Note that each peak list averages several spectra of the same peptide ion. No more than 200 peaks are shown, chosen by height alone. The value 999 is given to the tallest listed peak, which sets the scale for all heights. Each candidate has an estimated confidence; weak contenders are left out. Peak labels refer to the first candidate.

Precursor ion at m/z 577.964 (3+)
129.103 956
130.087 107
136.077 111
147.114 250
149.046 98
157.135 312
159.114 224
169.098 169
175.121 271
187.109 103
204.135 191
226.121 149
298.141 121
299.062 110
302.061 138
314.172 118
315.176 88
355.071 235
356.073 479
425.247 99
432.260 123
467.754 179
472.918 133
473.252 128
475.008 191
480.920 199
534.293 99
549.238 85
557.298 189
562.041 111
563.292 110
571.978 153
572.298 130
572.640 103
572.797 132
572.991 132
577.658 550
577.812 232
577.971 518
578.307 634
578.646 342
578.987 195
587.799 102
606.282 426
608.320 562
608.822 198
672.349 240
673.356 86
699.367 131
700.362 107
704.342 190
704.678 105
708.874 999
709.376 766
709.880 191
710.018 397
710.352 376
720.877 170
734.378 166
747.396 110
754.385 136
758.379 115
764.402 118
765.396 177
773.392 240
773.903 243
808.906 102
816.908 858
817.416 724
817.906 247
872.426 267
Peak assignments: 159.114 a(2), 169.098 b(2)-H2O, 175.121 y(1), 187.109 b(2), 298.141 b(3)-H2O, 472.918 y(12)^3+, 473.252 y(12)^3+ isotope, 572.298 parent-NH3^3+, 572.640 parent-NH3^3+ isotope, 577.971 parent^3+, 578.307 parent^3+ isotope, 578.646 parent^3+ 2nd isotope, 578.987 parent^3+ 3rd isotope, 606.282 y(5), 708.874 y(12)^2+, 709.376 y(12)^2+ isotope, 709.880 y(12)^2+ 2nd isotope, 734.378 y(6), 754.385 b(7), 764.402 y(13)-H2O^2+, 773.392 y(13)^2+, 773.903 y(13)^2+ isotope, 816.908 y(14)^2+, 817.416 y(14)^2+ isotope, 817.906 y(14)^2+ 2nd isotope
Shortlist:
1) VSEPARNPFKTESNR (99%)
PTMs: none | Formula: C73H118N24O25 | Matched intensity: 47% | Protein: N-acetylmuramoyl-L-alanine amidase AmiB (amiB, P26365) | Position in protein: 153-167

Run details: Sample from Escherichia coli. Peptides were fragmented with HCD.